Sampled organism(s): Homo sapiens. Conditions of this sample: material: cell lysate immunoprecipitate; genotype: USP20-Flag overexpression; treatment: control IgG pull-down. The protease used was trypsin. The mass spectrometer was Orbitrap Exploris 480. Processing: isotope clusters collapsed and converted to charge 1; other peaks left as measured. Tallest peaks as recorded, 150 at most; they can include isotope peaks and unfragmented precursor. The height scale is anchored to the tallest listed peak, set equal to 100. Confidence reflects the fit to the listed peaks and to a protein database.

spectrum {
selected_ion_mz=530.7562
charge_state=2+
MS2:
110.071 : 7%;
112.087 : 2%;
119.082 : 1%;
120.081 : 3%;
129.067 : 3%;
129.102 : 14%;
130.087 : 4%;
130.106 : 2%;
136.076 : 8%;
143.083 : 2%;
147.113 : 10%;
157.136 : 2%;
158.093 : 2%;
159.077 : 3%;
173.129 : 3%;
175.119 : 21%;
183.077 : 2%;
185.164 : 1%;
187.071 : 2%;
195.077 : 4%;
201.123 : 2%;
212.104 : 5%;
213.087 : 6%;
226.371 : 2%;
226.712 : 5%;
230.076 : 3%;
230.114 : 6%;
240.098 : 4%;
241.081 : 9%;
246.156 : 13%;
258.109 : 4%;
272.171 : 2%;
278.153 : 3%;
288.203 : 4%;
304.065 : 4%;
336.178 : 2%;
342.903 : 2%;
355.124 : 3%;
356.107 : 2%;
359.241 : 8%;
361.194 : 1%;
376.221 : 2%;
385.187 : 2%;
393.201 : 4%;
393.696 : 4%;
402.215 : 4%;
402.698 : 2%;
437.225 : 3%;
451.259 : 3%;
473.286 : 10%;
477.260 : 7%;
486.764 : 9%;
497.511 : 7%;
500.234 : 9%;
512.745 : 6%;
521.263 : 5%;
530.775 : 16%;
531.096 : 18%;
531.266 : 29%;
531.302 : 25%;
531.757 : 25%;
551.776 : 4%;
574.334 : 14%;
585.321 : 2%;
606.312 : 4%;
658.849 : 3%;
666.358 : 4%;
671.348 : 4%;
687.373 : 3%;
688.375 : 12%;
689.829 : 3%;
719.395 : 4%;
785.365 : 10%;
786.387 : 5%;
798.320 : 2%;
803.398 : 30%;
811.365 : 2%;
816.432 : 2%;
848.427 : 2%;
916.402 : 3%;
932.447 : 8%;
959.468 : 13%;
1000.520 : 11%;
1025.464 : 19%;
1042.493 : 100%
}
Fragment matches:
803.398 y7+
175.119 y1+
574.334 y5+
246.156 y2+
688.375 y6+
473.286 y4+
241.081 b2-NH3+
359.241 y3+
932.447 y8+
230.114 a2+
240.098 b2-H2O+
258.109 b2+
393.696 y7-NH3++
671.348 y6-NH3+
393.201 y7-H2O++
355.124 b3-H2O+
798.320 b7-NH3+
356.107 b3-NH3+
158.093 y1-NH3+
112.087 immonium R-NH3
336.178 y6-NH3++
Match: QEDNTNLAR [99%]
PTMs: none; Chemical formula: C41H69N15O18; Calculated monoisotopic mass: 1059.4945 Da; Share of listed intensity explained: 25%; Protein: Protein arginine N-methyltransferase 5 (PRMT5, O14744); Observed mass: 1059.498 Da; Termini: one end was not made by the enzyme; Residues whose order the peaks leave open: none